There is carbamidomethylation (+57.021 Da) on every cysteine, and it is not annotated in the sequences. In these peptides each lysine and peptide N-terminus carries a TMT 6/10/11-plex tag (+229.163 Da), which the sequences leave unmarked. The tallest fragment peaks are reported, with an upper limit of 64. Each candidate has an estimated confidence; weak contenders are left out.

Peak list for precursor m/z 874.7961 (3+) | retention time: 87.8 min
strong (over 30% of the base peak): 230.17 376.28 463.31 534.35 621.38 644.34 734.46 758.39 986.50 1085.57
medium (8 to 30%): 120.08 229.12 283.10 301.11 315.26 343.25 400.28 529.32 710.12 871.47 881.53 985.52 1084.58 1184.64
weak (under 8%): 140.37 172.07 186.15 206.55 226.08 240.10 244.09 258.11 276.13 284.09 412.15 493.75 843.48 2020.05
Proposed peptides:
- LGEDNIN(+0.98)VVEGNEQFISASK 99%
Modifications: deamidation on N7; Precursor error: +2.8 ppm; Bonds covered: 15 of 19; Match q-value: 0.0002; Species: Bos taurus; Stretches of unproven order: E10-Q14
Fragment annotation:
b7	986.50
y4	621.38
tag ion	230.17
b5	758.39
y1	376.28
y2	463.31
b4	644.34
y3	534.35
b8	1085.57
y5	734.46
b6	871.47
b1	343.25
y6	881.53
b9	1184.64
int EGN-H2O	283.10
a1	315.26
int IN(+0.98)	229.12
b3	529.32
immonium F	120.08
b2	400.28
int EGN	301.11
int NE-H2O	226.08
int EQ-H2O	240.10
int EQ	258.11
int NE	244.09
int QF	276.13
a6	843.48
int GN	172.07

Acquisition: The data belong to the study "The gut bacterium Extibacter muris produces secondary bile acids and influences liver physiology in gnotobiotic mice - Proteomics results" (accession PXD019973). The sample analysed here came from Mus musculus. Liver lysed in urea/CHAPS buffer, desalted, TMT-10-plex labelled; nano-UPLC (C18, 150 min gradient) on Q Exactive HF; search against mouse UniProt in ProteomeDiscoverer 2.2. Sample conditions: material: liver. The protein sample was treated with trypsin for digestion. Measurements were performed with Q Exactive HF as the instrument.